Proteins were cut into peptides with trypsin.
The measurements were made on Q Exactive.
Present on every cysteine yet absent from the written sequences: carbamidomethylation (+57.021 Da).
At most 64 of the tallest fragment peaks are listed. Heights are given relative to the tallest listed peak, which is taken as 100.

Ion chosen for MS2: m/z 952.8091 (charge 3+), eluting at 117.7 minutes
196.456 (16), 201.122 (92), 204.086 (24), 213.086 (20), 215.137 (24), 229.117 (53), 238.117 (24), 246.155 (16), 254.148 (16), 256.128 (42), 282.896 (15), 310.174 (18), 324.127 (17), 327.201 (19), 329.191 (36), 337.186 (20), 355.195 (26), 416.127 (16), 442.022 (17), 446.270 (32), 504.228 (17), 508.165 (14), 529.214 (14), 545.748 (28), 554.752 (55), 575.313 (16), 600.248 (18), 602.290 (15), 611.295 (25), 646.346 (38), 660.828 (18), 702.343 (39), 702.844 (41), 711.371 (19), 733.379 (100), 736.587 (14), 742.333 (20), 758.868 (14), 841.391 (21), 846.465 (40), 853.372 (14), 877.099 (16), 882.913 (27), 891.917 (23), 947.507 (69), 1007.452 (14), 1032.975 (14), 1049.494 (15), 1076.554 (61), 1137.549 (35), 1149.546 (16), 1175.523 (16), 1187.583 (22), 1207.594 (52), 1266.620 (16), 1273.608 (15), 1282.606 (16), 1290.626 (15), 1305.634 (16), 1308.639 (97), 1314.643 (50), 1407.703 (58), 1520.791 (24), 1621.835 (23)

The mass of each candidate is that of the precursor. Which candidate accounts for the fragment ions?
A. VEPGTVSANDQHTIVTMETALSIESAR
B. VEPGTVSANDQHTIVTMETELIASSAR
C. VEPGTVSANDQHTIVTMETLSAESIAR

The answer is C, VEPGTVSANDQHTIVTMETLSAESIAR.

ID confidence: 0.99
Assignments:
201.122,a2
215.137,int. TI
229.117,b2
238.117,int. PGT-H2O
246.155,y2
256.128,int. PGT
355.195,int. PGTV
446.270,y4
575.313,y5
646.346,y6
733.379,y7
846.465,y8
947.507,y9
1076.554,y10
1137.549,y21²⁺
1207.594,y11
1290.626,y12-H2O
1305.634,y25-H2O²⁺
1308.639,y12
1314.643,y25²⁺
1407.703,y13
1520.791,y14
1621.835,y15